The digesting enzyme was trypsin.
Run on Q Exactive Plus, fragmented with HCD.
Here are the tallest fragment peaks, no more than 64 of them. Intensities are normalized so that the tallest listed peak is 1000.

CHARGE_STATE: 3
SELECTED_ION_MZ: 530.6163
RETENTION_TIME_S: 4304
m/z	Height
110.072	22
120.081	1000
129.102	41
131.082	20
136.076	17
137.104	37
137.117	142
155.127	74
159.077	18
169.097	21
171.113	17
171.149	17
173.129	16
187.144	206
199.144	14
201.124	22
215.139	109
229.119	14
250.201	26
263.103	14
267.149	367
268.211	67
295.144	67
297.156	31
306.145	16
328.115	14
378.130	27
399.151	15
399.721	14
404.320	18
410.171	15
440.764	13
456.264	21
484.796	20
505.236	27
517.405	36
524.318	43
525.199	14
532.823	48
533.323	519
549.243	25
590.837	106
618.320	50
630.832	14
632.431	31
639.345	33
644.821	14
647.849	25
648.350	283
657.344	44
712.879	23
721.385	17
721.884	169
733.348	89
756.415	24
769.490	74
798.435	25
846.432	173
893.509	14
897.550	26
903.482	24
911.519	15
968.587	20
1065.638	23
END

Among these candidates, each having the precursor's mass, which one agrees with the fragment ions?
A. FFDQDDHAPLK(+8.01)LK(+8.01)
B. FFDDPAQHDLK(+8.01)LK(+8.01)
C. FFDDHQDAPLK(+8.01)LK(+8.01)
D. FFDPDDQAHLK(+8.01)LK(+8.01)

B
Matching b and y ions: 9 for A, 17 for B, 12 for C and 11 for D.

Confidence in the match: near certain
Peak annotations: 155.127 is y(1), 268.211 is y(2), 404.320 is y(3), 517.405 is y(4), 632.431 is y(5), 769.490 is y(6), 897.550 is y(7), 968.587 is y(8), 484.796 is y(8)(2+), 1065.638 is y(9), 533.323 is y(9)(2+), 590.837 is y(10)(2+), 648.350 is y(11)(2+), 721.884 is y(12)(2+), 295.144 is b(2), 410.171 is b(3), 525.199 is b(4), 137.117 is y(1)-H2O, 250.201 is y(2)-H2O, 440.764 is y(7)-NH3(2+), 524.318 is y(9)-H2O(2+), 639.345 is y(11)-H2O(2+), 712.879 is y(12)-H2O(2+), 267.149 is a(2), 169.097 is internal PA, 201.124 is internal DL-CO, 229.119 is internal DL, 263.103 is internal FD, 297.156 is internal PAQ, 328.115 is internal DDP, 378.130 is internal FDD, 399.151 is internal DDPA, 549.243 is internal PAQHD, 110.072 is imm(H), 120.081 is imm(F)